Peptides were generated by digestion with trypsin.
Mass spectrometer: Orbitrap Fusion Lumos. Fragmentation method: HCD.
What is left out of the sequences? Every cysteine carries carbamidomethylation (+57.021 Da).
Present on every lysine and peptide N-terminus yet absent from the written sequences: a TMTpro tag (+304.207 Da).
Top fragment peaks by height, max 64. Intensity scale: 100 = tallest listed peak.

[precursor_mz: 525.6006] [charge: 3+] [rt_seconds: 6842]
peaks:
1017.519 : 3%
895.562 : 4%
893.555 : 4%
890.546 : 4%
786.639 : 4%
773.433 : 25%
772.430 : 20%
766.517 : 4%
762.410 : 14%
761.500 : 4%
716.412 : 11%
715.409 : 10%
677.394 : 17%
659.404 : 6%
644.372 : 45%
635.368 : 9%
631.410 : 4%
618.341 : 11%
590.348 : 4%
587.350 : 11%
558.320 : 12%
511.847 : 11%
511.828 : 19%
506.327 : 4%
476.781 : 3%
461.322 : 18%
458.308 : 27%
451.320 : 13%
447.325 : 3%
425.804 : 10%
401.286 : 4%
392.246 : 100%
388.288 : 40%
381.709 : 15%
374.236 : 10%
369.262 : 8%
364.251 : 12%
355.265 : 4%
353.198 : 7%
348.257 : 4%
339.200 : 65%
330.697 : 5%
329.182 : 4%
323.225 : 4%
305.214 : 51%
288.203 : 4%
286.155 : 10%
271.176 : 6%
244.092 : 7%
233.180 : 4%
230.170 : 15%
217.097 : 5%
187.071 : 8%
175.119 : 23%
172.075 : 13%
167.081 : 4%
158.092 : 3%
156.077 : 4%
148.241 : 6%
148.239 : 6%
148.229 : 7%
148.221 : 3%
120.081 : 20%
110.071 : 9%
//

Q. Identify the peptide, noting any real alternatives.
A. SPS[+79.9663]FGAGEGLLR
Certainty: good

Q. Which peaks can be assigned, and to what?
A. Imm-F at 120.081; y1-17 at 158.092; y1 at 175.119; int(GEG) at 244.092; y2-17 at 271.176; y2 at 288.203; whole tag at 305.214; a1 at 364.251; b1 at 392.246; y3 at 401.286; y4 at 458.308; b3-98 at 558.320; y5 at 587.350; y6 at 644.372; y7 at 715.409; b5-98 at 762.410; y8 at 772.430

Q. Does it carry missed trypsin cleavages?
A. None were missed.

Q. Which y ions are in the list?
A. y1, y2, y3, y4, y5, y6, y7 and y8.